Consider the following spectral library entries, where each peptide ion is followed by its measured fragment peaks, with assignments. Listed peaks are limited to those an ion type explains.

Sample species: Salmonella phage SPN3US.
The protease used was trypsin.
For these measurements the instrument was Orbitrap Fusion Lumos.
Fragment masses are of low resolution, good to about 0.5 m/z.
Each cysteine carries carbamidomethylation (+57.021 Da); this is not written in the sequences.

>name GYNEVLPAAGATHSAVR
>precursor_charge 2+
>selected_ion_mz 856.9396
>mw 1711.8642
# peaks
  175.05:52 y1
  193.07:42 a2
  221.12:41 b2
  307.15:22 a3
  335.13:87 b3
  345.13:20 y3
  432.18:49 y4
  436.21:41 a4
  446.11:20 b4-H2O
  447.14:49 b4-NH3
  464.14:153 b4
  535.24:73 a5
  546.16:62 b5-NH3
  563.16:80 b5
  569.30:27 y5
  575.82:43 y12++
  670.39:25 y6
  676.33:26 b6
  741.42:24 y7
  798.37:97 y8
  869.45:70 y9
  1019.45:35 y11-H2O
  1020.40:43 y11-NH3
  1037.43:999 y11
  1038.37:96 y11 iso1
  1150.52:201 y12
  1151.46:29 y12 iso1
  1249.56:54 y13
Probability: 99%

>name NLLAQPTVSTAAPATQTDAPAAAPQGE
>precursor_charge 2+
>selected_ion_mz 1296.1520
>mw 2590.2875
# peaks
  200.21:53 a2
  228.12:58 b2
  313.22:33 a3
  315.17:50 y3-H2O
  333.16:74 y3
  341.28:132 b3
  384.13:23 a4
  412.14:130 b4 or y4-H2O
  413.13:139 y4-NH3
  430.13:999 y4
  431.12:44 y4 iso1
  501.19:199 y5
  523.23:26 b5-NH3
  540.36:84 b5
  722.26:22 y8-H2O
  738.30:56 b7
  740.31:222 y8
  741.29:24 y8 iso1
  809.37:27 a8
  819.39:31 b8-H2O
  837.40:43 b8
  906.47:23 b9-H2O
  924.44:88 b9
  1078.55:32 b11-H2O
  1167.63:31 b12
Probability: 98%